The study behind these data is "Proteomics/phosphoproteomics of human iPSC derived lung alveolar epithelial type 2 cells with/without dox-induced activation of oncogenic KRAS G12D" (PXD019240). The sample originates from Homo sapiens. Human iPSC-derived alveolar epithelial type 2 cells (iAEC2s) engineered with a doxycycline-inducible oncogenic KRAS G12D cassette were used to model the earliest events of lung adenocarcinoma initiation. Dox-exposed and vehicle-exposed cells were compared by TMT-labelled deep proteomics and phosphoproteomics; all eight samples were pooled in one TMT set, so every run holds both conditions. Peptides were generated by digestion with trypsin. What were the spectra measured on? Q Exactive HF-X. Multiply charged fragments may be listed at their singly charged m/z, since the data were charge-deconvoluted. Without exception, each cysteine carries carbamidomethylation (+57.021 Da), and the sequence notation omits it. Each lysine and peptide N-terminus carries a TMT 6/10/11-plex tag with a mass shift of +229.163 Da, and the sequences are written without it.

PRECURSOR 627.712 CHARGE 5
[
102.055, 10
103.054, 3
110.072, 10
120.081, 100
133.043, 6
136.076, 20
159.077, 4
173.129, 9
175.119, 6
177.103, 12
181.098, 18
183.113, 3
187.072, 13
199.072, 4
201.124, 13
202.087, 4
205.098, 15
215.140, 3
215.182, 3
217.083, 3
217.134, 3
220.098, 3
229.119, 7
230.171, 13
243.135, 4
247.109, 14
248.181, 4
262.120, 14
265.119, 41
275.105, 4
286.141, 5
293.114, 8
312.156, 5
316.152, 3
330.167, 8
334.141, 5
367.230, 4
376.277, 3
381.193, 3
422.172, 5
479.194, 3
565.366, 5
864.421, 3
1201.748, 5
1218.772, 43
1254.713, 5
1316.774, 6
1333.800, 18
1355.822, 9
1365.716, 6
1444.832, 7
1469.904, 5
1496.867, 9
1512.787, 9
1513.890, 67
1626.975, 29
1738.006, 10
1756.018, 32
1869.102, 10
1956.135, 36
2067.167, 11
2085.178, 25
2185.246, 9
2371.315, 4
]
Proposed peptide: HVVFTAETHNFPTGVCPFSGATTGTGGR
Posterior probability: 60%
Marked peaks: imm. F (120.081), cleaved tag (230.171), imm. E (102.055), imm. H (110.072), b11 (1512.787), y1 (175.119), imm. C(cam) (133.043), b10 (1365.716), b3 (565.366), b1 (367.230), y10 (864.421)